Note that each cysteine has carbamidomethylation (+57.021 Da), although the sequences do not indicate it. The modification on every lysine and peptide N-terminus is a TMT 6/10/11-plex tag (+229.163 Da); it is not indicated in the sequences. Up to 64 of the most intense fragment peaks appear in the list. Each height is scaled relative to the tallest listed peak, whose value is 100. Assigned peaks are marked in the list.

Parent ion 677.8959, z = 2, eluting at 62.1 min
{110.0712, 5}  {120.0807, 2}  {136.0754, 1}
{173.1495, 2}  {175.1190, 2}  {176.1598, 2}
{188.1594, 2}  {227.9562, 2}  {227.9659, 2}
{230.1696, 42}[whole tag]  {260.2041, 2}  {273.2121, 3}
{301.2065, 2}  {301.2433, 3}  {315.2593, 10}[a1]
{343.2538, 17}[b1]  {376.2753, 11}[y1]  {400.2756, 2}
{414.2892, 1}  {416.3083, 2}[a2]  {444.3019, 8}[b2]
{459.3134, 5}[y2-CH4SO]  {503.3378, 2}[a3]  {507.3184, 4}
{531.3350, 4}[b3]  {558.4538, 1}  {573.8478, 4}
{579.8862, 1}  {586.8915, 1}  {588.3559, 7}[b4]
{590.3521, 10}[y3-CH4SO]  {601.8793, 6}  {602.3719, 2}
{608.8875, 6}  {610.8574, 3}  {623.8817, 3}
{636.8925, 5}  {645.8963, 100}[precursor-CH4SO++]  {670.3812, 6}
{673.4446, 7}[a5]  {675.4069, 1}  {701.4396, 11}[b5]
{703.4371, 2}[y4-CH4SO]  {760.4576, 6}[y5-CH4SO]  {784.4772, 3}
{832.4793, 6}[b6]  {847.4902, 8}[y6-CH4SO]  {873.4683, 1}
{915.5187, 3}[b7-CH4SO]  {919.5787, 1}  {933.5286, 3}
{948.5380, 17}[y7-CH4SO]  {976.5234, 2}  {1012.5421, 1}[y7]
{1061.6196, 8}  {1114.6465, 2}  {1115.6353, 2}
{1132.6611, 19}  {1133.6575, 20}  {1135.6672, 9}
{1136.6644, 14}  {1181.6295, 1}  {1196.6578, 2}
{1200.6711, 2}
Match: LTSGLMM(ox)K - 50%; alternatively LTSGLM(ox)MK - 45%
Localization is not certain.
From protein: Small ribosomal subunit protein uS7B (RpS5b, Q9VFE4) | Residues: 98-105 | Species: Drosophila melanogaster

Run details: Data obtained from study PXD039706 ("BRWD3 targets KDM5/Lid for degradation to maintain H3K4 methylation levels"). Source organism: Drosophila melanogaster. The study asks how the Cul4-DDB1 substrate receptor BRWD3 controls H3K4 methylation in Drosophila. Anti-HA immunoprecipitates from embryos expressing BRWD3-HA and from Oregon-R control embryos (three biological replicates each) were TMT-labelled, pooled and analysed together to find BRWD3 interactors. Sample details: material: embryos; time: 18-24 h after egg laying; extract: anti-HA immunoprecipitation; mixed conditions: BRWD3-HA IP and Oregon-R control IP, 3 replicates each. Proteolysis: trypsin. Instrument: Orbitrap Fusion; fragmentation: HCD.